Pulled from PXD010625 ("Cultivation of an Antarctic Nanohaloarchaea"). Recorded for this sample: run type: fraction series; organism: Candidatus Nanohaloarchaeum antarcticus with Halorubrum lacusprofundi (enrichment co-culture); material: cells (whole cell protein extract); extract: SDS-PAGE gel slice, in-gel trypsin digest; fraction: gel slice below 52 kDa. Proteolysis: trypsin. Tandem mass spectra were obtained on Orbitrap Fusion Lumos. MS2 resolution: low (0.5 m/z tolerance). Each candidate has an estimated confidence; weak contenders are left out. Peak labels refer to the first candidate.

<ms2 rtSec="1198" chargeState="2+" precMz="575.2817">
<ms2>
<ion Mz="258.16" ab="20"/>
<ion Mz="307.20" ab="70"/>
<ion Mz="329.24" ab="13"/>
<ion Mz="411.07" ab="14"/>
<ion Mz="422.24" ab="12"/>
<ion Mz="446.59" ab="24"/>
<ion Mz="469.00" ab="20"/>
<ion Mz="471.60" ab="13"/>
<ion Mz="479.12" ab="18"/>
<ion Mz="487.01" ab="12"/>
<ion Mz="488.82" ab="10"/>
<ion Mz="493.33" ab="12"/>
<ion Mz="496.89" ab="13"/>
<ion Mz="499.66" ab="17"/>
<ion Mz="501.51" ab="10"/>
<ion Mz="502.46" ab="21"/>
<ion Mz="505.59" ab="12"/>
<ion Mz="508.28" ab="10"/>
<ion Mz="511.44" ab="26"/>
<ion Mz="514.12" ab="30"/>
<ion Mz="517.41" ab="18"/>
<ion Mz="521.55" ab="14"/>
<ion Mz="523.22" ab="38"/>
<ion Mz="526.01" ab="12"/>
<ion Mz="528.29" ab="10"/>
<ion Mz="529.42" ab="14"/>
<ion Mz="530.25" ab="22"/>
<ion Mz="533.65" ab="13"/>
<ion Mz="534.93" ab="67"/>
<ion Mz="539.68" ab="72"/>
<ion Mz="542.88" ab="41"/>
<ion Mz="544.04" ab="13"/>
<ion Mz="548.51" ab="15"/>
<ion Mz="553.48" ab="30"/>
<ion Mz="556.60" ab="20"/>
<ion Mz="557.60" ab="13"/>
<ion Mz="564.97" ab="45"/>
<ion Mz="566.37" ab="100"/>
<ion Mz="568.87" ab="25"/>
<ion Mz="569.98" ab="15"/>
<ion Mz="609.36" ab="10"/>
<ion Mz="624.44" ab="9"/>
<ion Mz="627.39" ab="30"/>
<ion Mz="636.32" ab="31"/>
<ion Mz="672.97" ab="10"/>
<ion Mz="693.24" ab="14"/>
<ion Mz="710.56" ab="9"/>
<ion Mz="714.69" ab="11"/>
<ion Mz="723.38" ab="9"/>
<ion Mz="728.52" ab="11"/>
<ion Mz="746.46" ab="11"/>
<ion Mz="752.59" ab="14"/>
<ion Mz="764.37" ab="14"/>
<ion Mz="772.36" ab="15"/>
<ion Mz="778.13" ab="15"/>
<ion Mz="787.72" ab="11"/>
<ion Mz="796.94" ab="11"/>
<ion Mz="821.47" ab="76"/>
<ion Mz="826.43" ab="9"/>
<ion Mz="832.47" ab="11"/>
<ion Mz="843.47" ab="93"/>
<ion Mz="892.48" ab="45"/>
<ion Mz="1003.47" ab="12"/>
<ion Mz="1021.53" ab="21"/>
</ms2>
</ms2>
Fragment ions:
258.16	b3
307.20	y2
329.24	b4
422.24	y3
511.44	y9^2
523.22	y4
539.68	y10^2
566.37	parent-18^2
609.36	b7-18
627.39	b7
636.32	y5
728.52	b8
746.46	y6-18
764.37	y6
821.47	y7
826.43	b9-17
843.47	b9
892.48	y8
1003.47	b10
1021.53	y9
Candidates:
#1 AGEAGKITDC(+57.02)K | firm, 99%
Elemental formula: C46H80N14O18S
Monoisotopic mass: 1148.5496 Da
Error: -0.6 ppm
Intensity explained: 48%
Backbone bonds with an ion: 10 of 10
Neutral mass: 1148.549 Da